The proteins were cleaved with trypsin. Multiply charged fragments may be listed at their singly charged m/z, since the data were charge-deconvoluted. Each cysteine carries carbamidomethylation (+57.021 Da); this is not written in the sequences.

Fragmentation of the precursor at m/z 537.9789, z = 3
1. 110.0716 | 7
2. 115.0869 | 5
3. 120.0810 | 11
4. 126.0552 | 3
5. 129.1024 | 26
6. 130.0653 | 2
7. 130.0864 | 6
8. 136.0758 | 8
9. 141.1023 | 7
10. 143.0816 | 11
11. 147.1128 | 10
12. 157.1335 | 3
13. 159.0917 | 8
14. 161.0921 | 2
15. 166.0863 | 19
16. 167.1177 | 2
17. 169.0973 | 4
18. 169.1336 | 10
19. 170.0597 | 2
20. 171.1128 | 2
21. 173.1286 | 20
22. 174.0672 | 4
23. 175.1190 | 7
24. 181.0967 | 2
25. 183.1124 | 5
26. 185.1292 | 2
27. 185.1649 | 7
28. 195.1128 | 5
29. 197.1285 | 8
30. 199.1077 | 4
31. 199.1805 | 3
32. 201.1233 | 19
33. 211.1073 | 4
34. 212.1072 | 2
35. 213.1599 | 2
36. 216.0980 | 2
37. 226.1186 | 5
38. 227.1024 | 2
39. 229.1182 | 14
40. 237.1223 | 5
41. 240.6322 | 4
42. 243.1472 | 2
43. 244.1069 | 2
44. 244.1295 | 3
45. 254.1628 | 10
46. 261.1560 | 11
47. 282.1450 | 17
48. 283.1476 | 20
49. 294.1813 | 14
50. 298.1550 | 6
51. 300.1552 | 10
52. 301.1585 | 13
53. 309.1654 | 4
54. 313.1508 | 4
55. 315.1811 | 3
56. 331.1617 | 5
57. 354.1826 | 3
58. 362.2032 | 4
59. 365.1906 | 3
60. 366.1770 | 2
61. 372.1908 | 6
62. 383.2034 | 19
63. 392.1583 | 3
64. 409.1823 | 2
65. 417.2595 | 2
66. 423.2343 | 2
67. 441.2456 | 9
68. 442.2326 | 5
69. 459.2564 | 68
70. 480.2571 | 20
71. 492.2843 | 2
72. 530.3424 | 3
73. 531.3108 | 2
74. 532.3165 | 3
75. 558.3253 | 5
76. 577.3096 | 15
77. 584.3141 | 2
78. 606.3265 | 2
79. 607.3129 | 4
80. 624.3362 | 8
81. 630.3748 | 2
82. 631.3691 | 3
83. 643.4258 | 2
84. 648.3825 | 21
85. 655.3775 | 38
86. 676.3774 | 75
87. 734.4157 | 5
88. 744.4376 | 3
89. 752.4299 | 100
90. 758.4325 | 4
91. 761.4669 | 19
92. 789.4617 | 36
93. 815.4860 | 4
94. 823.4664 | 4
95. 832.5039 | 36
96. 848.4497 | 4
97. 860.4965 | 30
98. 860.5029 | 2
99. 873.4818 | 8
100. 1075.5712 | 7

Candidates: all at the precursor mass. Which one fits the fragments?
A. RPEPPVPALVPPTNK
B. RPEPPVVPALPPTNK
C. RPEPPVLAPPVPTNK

Option C.

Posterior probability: 99%
Fragment assignments: 752.43 y7, 676.38 b6, 459.26 y4, 655.38 y6, 832.50 a8, 789.46 b7, 860.50 b8, 129.10 y1-H2O, 648.38 a6, 480.26 b4, 383.20 b3, 761.47 a7, 577.31 b5, 294.18 int. PPV, 261.16 y2, 254.16 b2, 147.11 y1, 169.13 int. PV-CO, 441.25 y4-H2O, 197.13 int. PV, 185.16 int. VL-CO, 141.10 int. AP-CO, 130.09 y1-NH3, 442.23 y4-NH3, 558.33 y5, 195.11 int. PP, 734.42 y7-H2O, 169.10 int. AP, 199.11 int. PT, 362.20 y3, 240.63 b4++, 823.47 y8, 313.15 int. PTN, 157.13 int. LA-CO, 365.19 b3-H2O, 244.13 y2-NH3, 171.11 int. PT-CO, 492.28 int. PPVPT, 227.10 int. PE, 213.16 int. VL, 243.15 y2-H2O, 606.33 int. PPVPTN, 366.18 b3-NH3, 167.12 int. PP-CO, 185.13 int. LA, 181.10 int. PT-H2O, 216.10 int. TN